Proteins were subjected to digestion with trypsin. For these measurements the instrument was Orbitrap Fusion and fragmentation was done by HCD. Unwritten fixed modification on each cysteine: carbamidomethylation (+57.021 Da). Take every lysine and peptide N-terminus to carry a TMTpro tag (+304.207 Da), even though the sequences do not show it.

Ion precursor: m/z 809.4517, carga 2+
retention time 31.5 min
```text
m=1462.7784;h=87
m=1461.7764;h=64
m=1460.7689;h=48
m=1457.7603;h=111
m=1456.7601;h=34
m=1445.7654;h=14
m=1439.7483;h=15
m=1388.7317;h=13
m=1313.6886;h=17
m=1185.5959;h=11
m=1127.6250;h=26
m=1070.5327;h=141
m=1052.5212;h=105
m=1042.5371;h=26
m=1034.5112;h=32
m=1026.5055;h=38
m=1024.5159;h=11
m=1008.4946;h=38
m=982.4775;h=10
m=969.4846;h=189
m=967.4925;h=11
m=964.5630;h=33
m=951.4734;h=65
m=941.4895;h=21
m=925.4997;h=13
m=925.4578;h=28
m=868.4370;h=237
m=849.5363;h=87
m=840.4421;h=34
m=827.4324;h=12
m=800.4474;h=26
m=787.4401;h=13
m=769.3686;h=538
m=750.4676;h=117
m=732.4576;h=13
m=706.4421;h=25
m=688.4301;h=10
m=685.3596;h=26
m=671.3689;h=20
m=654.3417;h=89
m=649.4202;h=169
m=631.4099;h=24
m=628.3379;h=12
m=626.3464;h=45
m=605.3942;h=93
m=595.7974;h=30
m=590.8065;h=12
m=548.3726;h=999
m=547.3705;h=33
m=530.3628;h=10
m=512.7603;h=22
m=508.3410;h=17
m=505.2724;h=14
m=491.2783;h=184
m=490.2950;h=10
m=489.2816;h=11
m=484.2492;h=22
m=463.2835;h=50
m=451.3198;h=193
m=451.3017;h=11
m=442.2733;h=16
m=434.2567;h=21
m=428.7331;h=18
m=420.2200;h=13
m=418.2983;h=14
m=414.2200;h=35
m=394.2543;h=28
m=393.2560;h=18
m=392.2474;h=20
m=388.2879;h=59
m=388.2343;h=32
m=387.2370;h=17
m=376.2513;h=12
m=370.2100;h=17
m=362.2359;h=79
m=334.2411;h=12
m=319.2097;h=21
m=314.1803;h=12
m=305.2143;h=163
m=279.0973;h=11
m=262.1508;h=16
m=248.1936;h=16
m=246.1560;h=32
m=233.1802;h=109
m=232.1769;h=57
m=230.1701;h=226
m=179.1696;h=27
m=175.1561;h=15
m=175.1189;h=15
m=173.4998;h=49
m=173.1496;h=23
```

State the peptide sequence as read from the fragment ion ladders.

Precursor at m/z 809.4517 and 2+, hence neutral mass 1616.889 Da.

The y series goes from the C-terminus, and its starting value is water plus a proton (19.018):
y1 451.3198: +432.3020 = K(+304.21)
y2 548.3726: +97.0528 = P
y3 649.4202: +101.0476 = T
y4 750.4676: +101.0474 = T
y5 849.5363: +99.0687 = V
y6 964.5630: +115.0267 = D
y7 1127.6250: +163.0620 = Y
What remains between the final y ion and the whole peptide (MH+)? 490.27 = a mass that would fit W, or A + D, or E + G, after taking off the terminal +304.21

b series, N-terminal residue first, counted from a proton (1.007):
b1 362.2359: +361.2286 = G with the terminal +304.21
b2 491.2783: +129.0424 = E
b3 654.3417: +163.0634 = Y
b4 769.3686: +115.0269 = D
b5 868.4370: +99.0684 = V
b6 969.4846: +101.0476 = T
b7 1070.5327: +101.0481 = T
Subtracting water and the last b ion from MH+: 529.35 = a mass that would fit K(+304.21) + P

The spectrum is assigned to GEYDVTTPK, calculated mass 1616.891 Da.

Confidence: firm, 99%
Peak identities: y1 at 451.3198; y2 at 548.3726; y3 at 649.4202; y4 at 750.4676; y5 at 849.5363; y6 at 964.5630; y7 at 1127.6250; b1 at 362.2359; b2 at 491.2783; b3 at 654.3417; b4 at 769.3686; b5 at 868.4370; b6 at 969.4846; b7 at 1070.5327; y2-H2O at 530.3628; y3-H2O at 631.4099; y4-H2O at 732.4576; b6-H2O at 951.4734; b7-H2O at 1052.5212; a1 at 334.2411; a2 at 463.2835; a3 at 626.3464; a5 at 840.4421; a6 at 941.4895; a7 at 1042.5371; p-H2O++ at 800.4474; int. YD at 279.0973; cleaved tag at 305.2143